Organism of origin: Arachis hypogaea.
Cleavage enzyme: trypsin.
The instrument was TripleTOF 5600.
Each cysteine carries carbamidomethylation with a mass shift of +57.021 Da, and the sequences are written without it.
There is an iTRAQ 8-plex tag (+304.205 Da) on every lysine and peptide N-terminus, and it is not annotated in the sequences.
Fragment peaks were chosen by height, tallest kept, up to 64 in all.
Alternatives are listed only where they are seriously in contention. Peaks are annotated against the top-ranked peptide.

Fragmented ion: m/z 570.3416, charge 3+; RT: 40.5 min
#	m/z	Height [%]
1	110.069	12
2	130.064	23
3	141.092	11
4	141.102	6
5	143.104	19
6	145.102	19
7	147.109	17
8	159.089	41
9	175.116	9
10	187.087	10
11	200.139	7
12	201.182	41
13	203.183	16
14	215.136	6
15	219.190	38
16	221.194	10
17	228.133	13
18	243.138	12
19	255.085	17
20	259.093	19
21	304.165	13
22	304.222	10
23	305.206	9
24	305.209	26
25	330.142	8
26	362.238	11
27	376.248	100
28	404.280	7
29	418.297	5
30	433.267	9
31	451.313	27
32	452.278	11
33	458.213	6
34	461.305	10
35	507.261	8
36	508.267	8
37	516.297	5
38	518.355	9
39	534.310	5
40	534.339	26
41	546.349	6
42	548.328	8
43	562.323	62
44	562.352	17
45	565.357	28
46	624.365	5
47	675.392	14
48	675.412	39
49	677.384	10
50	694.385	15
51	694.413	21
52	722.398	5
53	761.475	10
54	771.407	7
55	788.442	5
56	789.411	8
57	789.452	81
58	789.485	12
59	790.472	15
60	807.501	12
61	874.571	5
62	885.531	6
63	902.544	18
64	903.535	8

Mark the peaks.
ion	m/z
y(1)	451.313
y(2)	565.357
y(3)	694.413
y(4)	807.501
b(1)	376.248
b(2)	562.323
b(3)	675.412
b(4)	789.452
b(5)	902.544
y(2)-17	548.328
y(3)-17	677.384
y(4)-18	789.485
y(4)-17	790.472
y(5)-17	903.535
y(5)-17^2	452.278
b(5)-17	885.531
a(2)	534.339
internal LN-28	200.139
internal LN	228.133
W immonium	159.089
tag ion	305.209

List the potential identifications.
AWLNLLENK, probability 0.99